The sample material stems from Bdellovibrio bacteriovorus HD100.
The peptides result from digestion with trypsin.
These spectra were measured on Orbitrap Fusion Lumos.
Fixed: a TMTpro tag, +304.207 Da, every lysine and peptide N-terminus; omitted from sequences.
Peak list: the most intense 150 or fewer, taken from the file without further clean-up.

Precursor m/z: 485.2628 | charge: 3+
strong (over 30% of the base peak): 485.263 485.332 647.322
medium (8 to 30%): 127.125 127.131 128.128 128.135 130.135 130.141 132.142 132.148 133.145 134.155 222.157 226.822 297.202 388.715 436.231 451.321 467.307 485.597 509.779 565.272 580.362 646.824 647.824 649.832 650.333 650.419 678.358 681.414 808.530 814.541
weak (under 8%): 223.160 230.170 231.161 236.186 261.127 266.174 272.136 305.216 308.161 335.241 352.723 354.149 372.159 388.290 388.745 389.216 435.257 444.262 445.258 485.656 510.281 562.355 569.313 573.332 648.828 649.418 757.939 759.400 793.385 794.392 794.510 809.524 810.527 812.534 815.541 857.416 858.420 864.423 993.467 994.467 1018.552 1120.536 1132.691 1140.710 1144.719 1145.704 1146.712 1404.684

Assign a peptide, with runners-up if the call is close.
READIEFNR
ID confidence: 0.99

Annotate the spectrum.
127.13 reporter; 127.13 reporter; 128.13 reporter; 128.14 reporter; 130.14 reporter; 130.14 reporter; 132.14 reporter; 132.15 reporter; 133.15 reporter; 134.16 reporter; 231.16 b1++; 272.14 y2-NH3; 305.22 tag ion; 388.72 b4++; 389.22 b4++ 13C; 436.23 y3; 445.26 b5++; 485.26 parent+++; 485.60 parent+++ 13C; 509.78 b6++; 510.28 b6++ 13C; 565.27 y4; 573.33 b2-NH3; 678.36 y5; 759.40 b4-NH3; 793.39 y6; 794.39 y6 13C; 864.42 y7; 993.47 y8; 994.47 y8 13C; 1018.55 b6

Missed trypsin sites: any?
1 left uncut: after R1.

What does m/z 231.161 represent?
At m/z 231.161 the ion is b1++, which denotes the first residue (R), charge 2+.

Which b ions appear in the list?
b1, b4, b5 and b6.